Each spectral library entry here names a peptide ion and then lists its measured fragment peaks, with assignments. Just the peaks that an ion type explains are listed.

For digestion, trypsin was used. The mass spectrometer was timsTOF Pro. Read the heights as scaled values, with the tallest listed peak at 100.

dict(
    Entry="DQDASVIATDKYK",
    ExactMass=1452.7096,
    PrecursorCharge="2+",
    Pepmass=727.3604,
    mz_array=[359.118, 438.267, 499.177, 517.183, 553.298, 598.244, 654.343, 660.846, 707.368, 718.354, 725.378, 820.458, 838.464, 937.534, 1024.568, 1095.600, 1193.615, 1210.630, 1453.711],
    intensity_array=[43, 9, 9, 18, 21, 33, 33, 7, 6, 15, 87, 10, 96, 40, 41, 45, 7, 41, 100],
    assignment=["b_3", "y_3", "b_5-H2O", "b_5", "y_4", "b_6-H2O", "y_5", "y_12-H2O^2+", "y_6-H2O", "p-H2O^2+", "y_6", "y_7-H2O", "y_7", "y_8", "y_9", "y_10", "y_11-NH3", "y_11", "p"]
)
Probability: 99%